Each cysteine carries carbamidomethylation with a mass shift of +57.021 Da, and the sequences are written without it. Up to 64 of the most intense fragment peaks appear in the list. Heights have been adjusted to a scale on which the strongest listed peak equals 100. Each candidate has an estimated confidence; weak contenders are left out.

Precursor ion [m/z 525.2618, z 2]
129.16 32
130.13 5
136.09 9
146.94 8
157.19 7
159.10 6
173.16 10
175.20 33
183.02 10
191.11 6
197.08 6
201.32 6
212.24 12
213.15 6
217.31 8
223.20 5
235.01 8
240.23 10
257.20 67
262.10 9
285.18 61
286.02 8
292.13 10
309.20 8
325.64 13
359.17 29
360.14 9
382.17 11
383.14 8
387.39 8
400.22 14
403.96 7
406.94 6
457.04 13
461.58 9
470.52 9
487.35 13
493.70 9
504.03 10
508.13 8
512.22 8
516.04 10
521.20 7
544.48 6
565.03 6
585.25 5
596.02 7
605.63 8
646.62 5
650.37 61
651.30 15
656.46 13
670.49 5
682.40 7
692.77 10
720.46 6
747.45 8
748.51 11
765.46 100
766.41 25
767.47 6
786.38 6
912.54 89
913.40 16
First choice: HFDYKPSR [very high, 99%]
Modifications: none; Formula: C48H68N14O13; Error: +0.0 ppm; Matched intensity: 63%; Source protein: Xylose isomerase (xylA, A0R507); Location: 302-309; Organism: Mycolicibacterium smegmatis; Neutral mass: 1048.509 Da; Order taken from the database: none
Annotated peaks:
  136.09 imm Y
  157.19 y1-H2O
  175.20 y1
  257.20 a2
  262.10 y2
  285.18 b2
  325.64 y5^2
  359.17 y3
  360.14 y3 isotope
  382.17 b3-H2O
  400.22 b3
  457.04 y7^2
  487.35 y4
  650.37 y5
  651.30 y5 isotope
  747.45 y6-H2O
  765.46 y6
  766.41 y6 isotope
  912.54 y7
  913.40 y7 isotope

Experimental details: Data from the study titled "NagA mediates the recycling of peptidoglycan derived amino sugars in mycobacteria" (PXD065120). Sample from Mycolicibacterium smegmatis. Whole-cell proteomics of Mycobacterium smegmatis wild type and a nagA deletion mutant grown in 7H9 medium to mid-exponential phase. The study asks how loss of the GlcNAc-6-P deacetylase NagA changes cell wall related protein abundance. The sample: material: whole cells; medium: Middlebrook 7H9; time: mid-exponential phase (OD600 0.8); genotype: wild type. enzyme=trypsin. Tandem mass spectra were obtained on Orbitrap Fusion. Fragment masses are of low resolution, good to about 0.5 m/z.